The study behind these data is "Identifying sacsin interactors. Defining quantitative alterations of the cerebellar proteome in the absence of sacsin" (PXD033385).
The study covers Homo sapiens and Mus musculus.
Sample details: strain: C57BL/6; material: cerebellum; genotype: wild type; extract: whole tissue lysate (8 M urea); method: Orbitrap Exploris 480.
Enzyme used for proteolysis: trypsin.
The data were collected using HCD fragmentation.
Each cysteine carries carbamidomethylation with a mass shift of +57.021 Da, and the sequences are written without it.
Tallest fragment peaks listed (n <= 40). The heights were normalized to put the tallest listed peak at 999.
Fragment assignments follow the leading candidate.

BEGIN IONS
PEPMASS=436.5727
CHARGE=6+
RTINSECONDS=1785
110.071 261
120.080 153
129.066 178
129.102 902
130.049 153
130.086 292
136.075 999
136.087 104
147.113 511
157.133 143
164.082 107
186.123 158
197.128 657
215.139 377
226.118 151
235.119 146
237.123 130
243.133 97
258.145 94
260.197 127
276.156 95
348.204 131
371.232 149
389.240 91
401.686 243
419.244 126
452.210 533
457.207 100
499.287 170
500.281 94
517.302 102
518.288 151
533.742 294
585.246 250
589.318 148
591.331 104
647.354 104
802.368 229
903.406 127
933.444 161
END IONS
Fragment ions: 147.113 = y1, 260.197 = y2, 517.302 = y4, 186.123 = b2, 129.102 = y1-H2O, 130.086 = y1-NH3, 371.232 = y3-NH3, 499.287 = y4-H2O, 500.281 = y4-NH3, 589.318 = b10-H2O^2+, 120.080 = imm. F
Putative peptide: GKLEEQKPERVKPFMTGAAEQIK [uncertain, 60%] or anything else [uncertain, 40%]